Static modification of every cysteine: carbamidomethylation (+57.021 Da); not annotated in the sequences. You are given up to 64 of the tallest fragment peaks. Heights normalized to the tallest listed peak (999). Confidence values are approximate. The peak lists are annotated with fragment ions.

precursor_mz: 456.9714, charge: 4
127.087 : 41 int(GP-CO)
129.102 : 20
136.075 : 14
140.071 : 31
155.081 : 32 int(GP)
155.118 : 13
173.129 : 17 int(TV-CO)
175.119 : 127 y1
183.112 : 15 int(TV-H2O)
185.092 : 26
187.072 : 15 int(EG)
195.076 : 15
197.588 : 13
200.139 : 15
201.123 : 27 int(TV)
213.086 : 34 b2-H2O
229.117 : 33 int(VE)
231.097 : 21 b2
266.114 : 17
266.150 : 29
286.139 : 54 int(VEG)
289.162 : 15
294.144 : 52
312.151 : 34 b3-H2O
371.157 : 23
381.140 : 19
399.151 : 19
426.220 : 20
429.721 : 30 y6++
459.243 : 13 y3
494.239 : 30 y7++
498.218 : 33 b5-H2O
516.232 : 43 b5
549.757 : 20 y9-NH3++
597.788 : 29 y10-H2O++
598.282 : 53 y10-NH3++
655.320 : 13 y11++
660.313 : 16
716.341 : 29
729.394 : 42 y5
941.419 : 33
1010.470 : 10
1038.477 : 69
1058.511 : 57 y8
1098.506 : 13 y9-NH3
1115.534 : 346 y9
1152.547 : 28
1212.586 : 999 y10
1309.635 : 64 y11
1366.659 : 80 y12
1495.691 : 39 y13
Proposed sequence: ETVEGPPGAEENRFHR
Chance of being right: 99%
Runners-up: -
Modified residues: none
Chemical formula: C77H117N25O27
Monoisotopic mass: 1823.8551 Da
Mass error: +0.8 ppm
Matched intensity: 82%
Bonds covered: 12 of 15
From protein: Selenoprotein O (SMACR_02439, A0A8S8ZS85)
Position in protein: 327-342
Measured neutral mass: 1823.856 Da

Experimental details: The sample analysed here came from Sordaria macrospora. Sample conditions: strain: R19027 (wild type); genotype: wild type; genome: PRJNA391581; material: mycelium; time: 7 days; medium: BMM liquid medium; method: trypsin digestion, pH 8. The enzyme used for digestion was trypsin.